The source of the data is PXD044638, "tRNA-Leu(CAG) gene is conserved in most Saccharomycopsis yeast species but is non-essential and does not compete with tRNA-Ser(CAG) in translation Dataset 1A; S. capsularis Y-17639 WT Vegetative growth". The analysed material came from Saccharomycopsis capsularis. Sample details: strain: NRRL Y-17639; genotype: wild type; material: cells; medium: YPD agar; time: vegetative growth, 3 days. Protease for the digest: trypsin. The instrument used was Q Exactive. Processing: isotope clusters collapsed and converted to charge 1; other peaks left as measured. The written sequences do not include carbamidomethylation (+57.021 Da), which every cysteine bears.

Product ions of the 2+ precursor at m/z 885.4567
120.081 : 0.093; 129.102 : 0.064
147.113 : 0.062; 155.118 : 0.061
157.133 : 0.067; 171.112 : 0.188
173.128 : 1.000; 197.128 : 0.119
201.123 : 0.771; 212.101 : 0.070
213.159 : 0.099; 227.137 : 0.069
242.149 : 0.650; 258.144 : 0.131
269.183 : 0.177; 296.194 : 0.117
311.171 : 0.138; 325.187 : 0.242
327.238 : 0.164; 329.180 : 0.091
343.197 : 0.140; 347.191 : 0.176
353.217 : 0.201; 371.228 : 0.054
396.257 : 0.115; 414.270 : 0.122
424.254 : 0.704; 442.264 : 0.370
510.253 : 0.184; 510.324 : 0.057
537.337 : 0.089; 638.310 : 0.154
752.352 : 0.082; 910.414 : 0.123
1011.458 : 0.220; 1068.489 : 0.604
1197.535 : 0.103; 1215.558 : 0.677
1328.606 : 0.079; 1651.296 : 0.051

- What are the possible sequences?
  TVLGAIFGTGTNGAYAEK, probability 0.99

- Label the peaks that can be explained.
  imm(F) = 120.081; y_1-H2O = 129.102; y_1 = 147.113; internal-LG = 171.112; a_2 = 173.128; b_2 = 201.123; internal-VL = 213.159; internal-LGA = 242.149; y_2-H2O = 258.144; b_3-H2O = 296.194; y_3-H2O = 329.180; y_3 = 347.191; b_4-H2O = 353.217; b_4 = 371.228; a_5 = 414.270; b_5-H2O = 424.254; b_5 = 442.264; y_4 = 510.253; b_6-H2O = 537.337; y_6 = 638.310; y_7 = 752.352; y_9 = 910.414; y_10 = 1011.458; y_11 = 1068.489; y_12-H2O = 1197.535; y_12 = 1215.558

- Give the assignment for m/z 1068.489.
  m/z 1068.489 corresponds to y_11, i.e. the last 11 residues (GTGTNGAYAEK), charge 1+.

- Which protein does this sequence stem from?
  Phosphotransferase (DASC09_012070, A0AAV5QGH3, Saccharomycopsis crataegensis), residues 222 to 239.

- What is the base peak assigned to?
  Peak m/z 173.128 -> a_2: the first 2 residues (TV), charge 1+, minus CO.